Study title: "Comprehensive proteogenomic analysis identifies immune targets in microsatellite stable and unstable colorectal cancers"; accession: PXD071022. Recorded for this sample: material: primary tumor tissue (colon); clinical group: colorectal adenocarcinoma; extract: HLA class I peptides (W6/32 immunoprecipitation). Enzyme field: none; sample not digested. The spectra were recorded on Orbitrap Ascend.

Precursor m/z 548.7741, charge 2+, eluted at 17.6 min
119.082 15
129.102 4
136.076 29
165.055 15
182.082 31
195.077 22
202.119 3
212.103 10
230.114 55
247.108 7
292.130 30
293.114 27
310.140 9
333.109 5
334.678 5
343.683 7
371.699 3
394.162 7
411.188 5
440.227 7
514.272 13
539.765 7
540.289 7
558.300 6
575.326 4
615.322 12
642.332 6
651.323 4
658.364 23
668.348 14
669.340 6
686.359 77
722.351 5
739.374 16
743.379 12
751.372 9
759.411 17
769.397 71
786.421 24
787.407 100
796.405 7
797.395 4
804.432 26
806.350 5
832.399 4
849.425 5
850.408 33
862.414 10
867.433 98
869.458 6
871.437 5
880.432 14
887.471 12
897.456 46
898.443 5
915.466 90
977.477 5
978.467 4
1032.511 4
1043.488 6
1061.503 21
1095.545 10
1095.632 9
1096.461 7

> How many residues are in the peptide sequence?
Number of residues: 9.

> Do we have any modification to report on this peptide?
No modification to report.

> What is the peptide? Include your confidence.
TQQRTATQY
Assignment confidence: near certain
Other possibilities: none

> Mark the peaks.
[(136.08, "immonium Y"), (182.08, "y(1)"), (202.12, "a(2)"), (212.10, "b(2)-H2O"), (230.11, "b(2)"), (292.13, "y(2)-H2O"), (293.11, "y(2)-NH3"), (310.14, "y(2)"), (334.68, "b(6)-H2O++"), (343.68, "b(6)++"), (394.16, "y(3)-NH3"), (411.19, "y(3)"), (514.27, "b(4)"), (539.77, "p-H2O++"), (615.32, "b(5)"), (658.36, "a(6)"), (668.35, "b(6)-H2O"), (686.36, "b(6)"), (722.35, "y(6)-NH3"), (739.37, "y(6)"), (759.41, "a(7)"), (769.40, "b(7)-H2O"), (787.41, "b(7)"), (849.43, "y(7)-H2O"), (850.41, "y(7)-NH3"), (867.43, "y(7)"), (887.47, "a(8)"), (897.46, "b(8)-H2O"), (898.44, "b(8)-NH3"), (915.47, "b(8)"), (977.48, "y(8)-H2O"), (978.47, "y(8)-NH3")]

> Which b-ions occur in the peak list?
b2, b4, b5, b6, b7 and b8.

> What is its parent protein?
Copine-2 (CPNE2, Q96FN4), residues 428 to 436.

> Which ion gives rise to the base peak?
m/z 787.407 is due to b(7), that is, the first 7 residues (TQQRTAT), charge 1+.

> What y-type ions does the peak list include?
y1, y2, y3, y6 and y7.